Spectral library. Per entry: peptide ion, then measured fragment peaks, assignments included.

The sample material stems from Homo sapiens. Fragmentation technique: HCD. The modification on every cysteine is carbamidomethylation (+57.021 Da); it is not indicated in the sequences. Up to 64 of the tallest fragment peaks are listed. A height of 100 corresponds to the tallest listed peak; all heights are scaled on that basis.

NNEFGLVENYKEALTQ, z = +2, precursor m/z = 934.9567
- 130.050;13 [y1-17]
- 147.077;40 [y1]
- 184.072;19
- 195.040;14
- 212.067;30 [b2-17]
- 227.176;6
- 229.094;94 [b2]
- 230.114;7 [y2-18]
- 231.097;7 [y2-17]
- 244.093;7 [int NE]
- 248.124;81 [y2]
- 324.084;16
- 330.141;5 [a3]
- 341.109;30 [b3-17]
- 343.198;5 [y3-18]
- 358.136;100 [b3]
- 442.265;7 [int KEAL]
- 460.184;6
- 488.178;13 [b4-17]
- 500.178;5
- 505.205;14 [b4]
- 528.175;17
- 543.316;7
- 545.202;24 [b5-17]
- 562.226;13 [b5]
- 605.326;5
- 630.290;8
- 641.261;16
- 646.292;6 [b11-17^2+]
- 647.322;11
- 658.286;17 [b6-17]
- 675.310;21 [b6]
- 689.382;19 [y6]
- 706.382;5
- 719.360;7
- 729.349;5
- 735.338;13
- 757.352;7 [b7-17]
- 763.360;5
- 774.378;6 [b7]
- 820.422;6
- 834.402;6
- 848.418;13
- 852.441;6 [y7]
- 903.433;6 [b8]
- 931.454;8
- 947.483;8
- 949.480;14
- 966.492;22 [y8]
- 984.574;28
- 1059.521;5
- 1077.527;16 [y9-18]
- 1095.537;42 [y9]
- 1106.057;6
- 1166.160;5
- 1180.525;8 [b10]
- 1194.599;37 [y10]
- 1218.626;6
- 1231.624;5
- 1295.754;19
- 1364.718;25 [y12]
- 1365.703;14
- 1511.788;6 [y13]
- 1621.778;11 [b14]
Estimated confidence: 0.99